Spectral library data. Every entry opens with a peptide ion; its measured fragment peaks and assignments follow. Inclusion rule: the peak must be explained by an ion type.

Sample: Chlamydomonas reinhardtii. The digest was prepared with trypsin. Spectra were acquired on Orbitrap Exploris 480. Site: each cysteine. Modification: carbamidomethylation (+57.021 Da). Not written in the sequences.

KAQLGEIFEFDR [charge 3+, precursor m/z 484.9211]
<pre>
566.26 ... 100 <y_4>,
713.33 ... 87 <y_5>,
437.21 ... 82 <y_3>,
175.12 ... 78 <y_1>,
627.35 ... 74 <b_6>,
740.43 ... 32 <b_7>,
249.12 ... 25 <int FE-CO>,
277.12 ... 19 <int FE>,
548.25 ... 18 <y_4-H2O>,
273.12 ... 16 <y_2-NH3>,
187.07 ... 16 <int GE>,
290.15 ... 16 <y_2>,
498.30 ... 14 <b_5>,
328.20 ... 14 <b_3>,
441.28 ... 13 <b_4>,
300.16 ... 11 <int LGE>,
158.09 ... 10 <y_1-NH3>,
420.19 ... 10 <y_3-NH3>,
200.10 ... 10 <int AQ>,
599.35 ... 9 <a_6>,
609.34 ... 9 <b_6-H2O>,
200.14 ... 7 <b_2>,
712.44 ... 7 <a_7>,
428.21 ... 7 <int QLGE>,
242.15 ... 7 <int QL>,
826.41 ... 7 <y_6>,
310.19 ... 6 <b_3-H2O>,
311.17 ... 6 <b_3-NH3>
</pre>
Certainty: 99%

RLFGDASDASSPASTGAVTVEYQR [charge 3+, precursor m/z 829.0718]
<pre>
795.40 ... 100 <y_6>,
1107.51 ... 87 <b_11>,
1022.53 ... 72 <y_9>,
894.47 ... 54 <y_7>,
1089.50 ... 45 <b_11-H2O>,
862.41 ... 43 <b_8>,
1210.60 ... 40 <y_11>,
1378.69 ... 34 <y_13>,
175.12 ... 33 <y_1>,
694.35 ... 32 <y_5>,
595.28 ... 30 <y_4>,
965.51 ... 28 <y_8>,
933.45 ... 28 <b_9>,
1123.58 ... 27 <y_10>,
589.31 ... 26 <b_5>,
1020.48 ... 23 <b_10>,
256.13 ... 20 <int SPA>,
1079.52 ... 17 <a_11>,
238.12 ... 17 <int SPA-H2O>,
466.24 ... 16 <y_3>,
467.22 ... 14 <b_9^2>
</pre>
Certainty: 99%

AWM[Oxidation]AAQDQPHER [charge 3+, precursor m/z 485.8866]
<pre>
538.27 ... 100 <y_4>,
230.13 ... 42 <a_2>,
781.36 ... 42 <y_6>,
666.33 ... 36 <y_5>,
258.12 ... 29 <b_2>,
909.42 ... 28 <y_7>,
980.46 ... 23 <y_8>,
219.08 ... 22 <int M[Oxidation]A>,
191.09 ... 19 <int M[Oxidation]A-CO>,
159.09 ... 19 <W immonium>,
175.12 ... 18 <y_1>,
446.70 ... 15 <y_7-NH3^2>,
441.22 ... 14 <y_3>,
649.31 ... 14 <y_5-NH3>,
304.16 ... 12 <y_2>,
490.73 ... 11 <y_8^2>,
892.39 ... 10 <y_7-NH3>,
526.25 ... 10 <y_9^2>,
599.77 ... 10 <y_10^2>,
269.64 ... 10 <y_4^2>,
446.21 ... 9 <y_7-H2O^2>,
290.12 ... 9 <int M[Oxidation]AA>,
244.09 ... 8 <int QD>,
325.16 ... 8 <y_5-NH3^2>,
1051.49 ... 7 <y_9>,
567.77 ... 7 <y_10-CH4SO^2>,
648.32 ... 7 <y_5-H2O>,
455.21 ... 6 <y_7^2>,
200.10 ... 6 <int AQ>,
405.16 ... 6 <b_3>,
226.12 ... 6 <int QP>,
324.66 ... 6 <y_5-H2O^2>,
315.13 ... 5 <int AQD>,
521.25 ... 5 <y_4-NH3>
</pre>
Certainty: 99%

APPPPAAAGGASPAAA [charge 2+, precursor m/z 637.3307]
<pre>
169.10 ... 100 <b_2>,
329.18 ... 56 <y_4>,
945.48 ... 42 <b_12>,
240.13 ... 36 <int PAA>,
161.09 ... 35 <y_2>,
927.47 ... 34 <b_12-H2O>,
858.45 ... 15 <b_11>,
602.33 ... 14 <b_7>,
787.41 ... 14 <b_10>,
256.13 ... 13 <int ASP>,
673.37 ... 13 <b_8>,
363.20 ... 12 <b_4>,
266.15 ... 11 <b_3>,
531.29 ... 9 <b_6>
</pre>
Certainty: 99%